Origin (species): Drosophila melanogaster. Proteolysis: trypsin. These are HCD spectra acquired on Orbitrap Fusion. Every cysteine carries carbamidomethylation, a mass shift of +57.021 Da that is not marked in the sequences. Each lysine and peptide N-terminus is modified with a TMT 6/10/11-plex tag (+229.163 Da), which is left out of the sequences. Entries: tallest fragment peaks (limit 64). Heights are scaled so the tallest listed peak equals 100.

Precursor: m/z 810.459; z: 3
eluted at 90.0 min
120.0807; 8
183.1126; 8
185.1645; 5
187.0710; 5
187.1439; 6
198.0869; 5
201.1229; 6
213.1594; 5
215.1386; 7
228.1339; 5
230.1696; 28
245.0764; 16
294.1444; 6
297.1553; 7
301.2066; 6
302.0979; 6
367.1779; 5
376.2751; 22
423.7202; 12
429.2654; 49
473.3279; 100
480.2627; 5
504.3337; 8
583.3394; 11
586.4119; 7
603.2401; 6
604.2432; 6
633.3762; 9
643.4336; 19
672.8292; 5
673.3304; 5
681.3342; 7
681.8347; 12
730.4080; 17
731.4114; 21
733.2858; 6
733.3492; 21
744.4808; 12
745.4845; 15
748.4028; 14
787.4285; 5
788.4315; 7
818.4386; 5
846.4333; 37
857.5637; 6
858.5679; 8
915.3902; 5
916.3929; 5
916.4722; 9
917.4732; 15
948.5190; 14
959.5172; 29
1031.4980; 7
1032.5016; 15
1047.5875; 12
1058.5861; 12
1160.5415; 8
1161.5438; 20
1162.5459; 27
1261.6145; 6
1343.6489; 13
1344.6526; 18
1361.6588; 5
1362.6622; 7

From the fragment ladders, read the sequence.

With a charge of 3+, the precursor at m/z 810.459 amounts to 2428.355 Da as a neutral molecule.

For the y series, read from the C-terminus and start from water plus a proton (19.018):
y1 376.2751: +357.2573 = K(+229.16)
y2 473.3279: +97.0528 = P
y3 586.4119: +113.0840 = L/I
y4 643.4336: +57.0217 = G
y5 744.4808: +101.0472 = T
y6 857.5637: +113.0829 = L/I
Going from the last y ion to the whole peptide (MH+): 1571.80 = a gap of unknown composition

b-ion ladder, read starting at the N-terminus, from a single proton (1.007):
b1 301.2066: +300.1993 = A with the terminal +229.16
b2 429.2654: +128.0588 = Q
b4 583.3394: +154.0740 = a gap, perhaps G + P
b5 730.4080: +147.0686 = F
b6 787.4285: +57.0205 = G
b7 916.4722: +129.0437 = E
b8 1031.4980: +115.0258 = D
b9 1160.5415: +129.0435 = E

Between the cleavages of b 1160.5415 and y 857.5637, by the precursor mass: 412.26 = a gap of unknown composition

Result: AQ<gap 154.0740>FGEDE<gap 412.26>LTGLPK, incomplete where a mass is shown. L is written for L/I.

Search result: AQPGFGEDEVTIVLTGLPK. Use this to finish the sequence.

Gap 154.0740 -> PG (154.074)
Gap 412.26 -> VTIV (412.269)
Calculated mass 2428.362 Da; observed 2428.355 Da.

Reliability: 99%
Peak assignments: 120.0807: F immonium | 230.1696: whole tag | 301.2066: b1 | 302.0979: int GED | 376.2751: y1 | 429.2654: b2 | 473.3279: y2 | 583.3394: b4 | 586.4119: y3 | 603.2401: int PGFGED | 643.4336: y4 | 730.4080: b5 | 744.4808: y5 | 787.4285: b6 | 857.5637: y6 | 916.4722: b7 | 1031.4980: b8 | 1160.5415: b9